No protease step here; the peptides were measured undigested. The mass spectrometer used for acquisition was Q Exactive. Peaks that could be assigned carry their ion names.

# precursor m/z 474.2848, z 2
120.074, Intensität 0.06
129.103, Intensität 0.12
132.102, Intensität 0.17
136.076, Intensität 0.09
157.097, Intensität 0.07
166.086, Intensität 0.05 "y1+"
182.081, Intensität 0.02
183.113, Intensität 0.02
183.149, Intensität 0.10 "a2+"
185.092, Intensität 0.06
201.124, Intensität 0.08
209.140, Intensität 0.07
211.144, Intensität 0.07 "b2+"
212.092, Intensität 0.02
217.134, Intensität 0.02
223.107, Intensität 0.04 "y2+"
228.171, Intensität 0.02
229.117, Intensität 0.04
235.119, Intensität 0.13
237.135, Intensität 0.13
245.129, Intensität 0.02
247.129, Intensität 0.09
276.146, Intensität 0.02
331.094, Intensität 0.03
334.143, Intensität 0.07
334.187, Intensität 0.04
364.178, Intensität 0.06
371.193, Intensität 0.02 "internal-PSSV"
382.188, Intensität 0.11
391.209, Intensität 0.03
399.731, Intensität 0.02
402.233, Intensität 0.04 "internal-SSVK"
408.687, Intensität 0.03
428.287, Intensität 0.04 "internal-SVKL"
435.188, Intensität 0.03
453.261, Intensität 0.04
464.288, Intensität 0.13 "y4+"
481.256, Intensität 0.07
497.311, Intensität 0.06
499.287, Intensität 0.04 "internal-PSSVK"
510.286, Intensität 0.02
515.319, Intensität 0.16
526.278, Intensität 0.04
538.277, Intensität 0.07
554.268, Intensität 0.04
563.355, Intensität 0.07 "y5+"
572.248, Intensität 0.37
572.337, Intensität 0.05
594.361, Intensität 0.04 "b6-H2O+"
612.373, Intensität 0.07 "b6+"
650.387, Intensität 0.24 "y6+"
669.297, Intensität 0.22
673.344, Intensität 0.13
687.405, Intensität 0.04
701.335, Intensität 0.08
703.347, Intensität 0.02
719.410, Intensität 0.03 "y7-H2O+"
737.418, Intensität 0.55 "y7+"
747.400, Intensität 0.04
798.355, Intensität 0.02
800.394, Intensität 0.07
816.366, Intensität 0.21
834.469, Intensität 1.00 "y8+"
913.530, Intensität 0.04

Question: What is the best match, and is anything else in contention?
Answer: LPSSVKLGF (very strong, 99%)

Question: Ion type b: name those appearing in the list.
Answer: b2 and b6.

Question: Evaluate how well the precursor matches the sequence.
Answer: The error is +6.6 ppm, given a calculated m/z of 474.2817.

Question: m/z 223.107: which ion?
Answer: m/z: 223.107 | Ion: y2+ | Description: the last 2 residues (GF), charge 1+

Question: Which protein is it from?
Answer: Sacsin (SACS, Q9NZJ4), residues 2029 to 2037.